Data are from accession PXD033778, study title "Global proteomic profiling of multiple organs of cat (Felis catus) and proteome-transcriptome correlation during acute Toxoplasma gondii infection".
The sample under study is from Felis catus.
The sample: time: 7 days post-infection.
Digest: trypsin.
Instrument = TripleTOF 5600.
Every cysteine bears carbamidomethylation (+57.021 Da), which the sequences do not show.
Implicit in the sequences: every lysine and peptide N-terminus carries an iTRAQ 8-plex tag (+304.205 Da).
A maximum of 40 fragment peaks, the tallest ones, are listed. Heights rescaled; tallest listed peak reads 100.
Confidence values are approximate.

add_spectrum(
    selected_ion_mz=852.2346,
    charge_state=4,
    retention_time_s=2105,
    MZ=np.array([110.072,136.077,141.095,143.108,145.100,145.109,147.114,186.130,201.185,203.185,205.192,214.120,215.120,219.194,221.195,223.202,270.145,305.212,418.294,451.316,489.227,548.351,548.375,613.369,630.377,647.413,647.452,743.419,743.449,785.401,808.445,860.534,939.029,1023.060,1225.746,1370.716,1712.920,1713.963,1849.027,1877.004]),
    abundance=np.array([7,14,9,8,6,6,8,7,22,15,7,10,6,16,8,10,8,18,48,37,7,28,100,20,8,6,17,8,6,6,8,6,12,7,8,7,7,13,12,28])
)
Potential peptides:
  LPDYKPYPMYPATTSLVNVVPK, probability 0.99
Error: -2.7 ppm | Backbone bonds with an ion: 11 of 21 | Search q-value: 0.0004 | Taxon: Felis catus | Order not shown by the fragments: P2-D3, Y4-K5, P6-Y7, P8-M9, P11-A12, T13-V17, N18-V19
Peaks accounted for: 136.077 is imm(Y) | 214.120 is int(VN) | 270.145 is int(PAT) | 305.212 is whole tag | 418.294 is b1 | 451.316 is y1 | 548.375 is y2 | 613.369 is b5++ | 630.377 is b3 | 647.452 is y3 | 743.419 is b7++ | 808.445 is int(PDYK) | 860.534 is y5 | 1023.060 is b12++ | 1225.746 is b5 | 1713.963 is b9 | 1877.004 is b10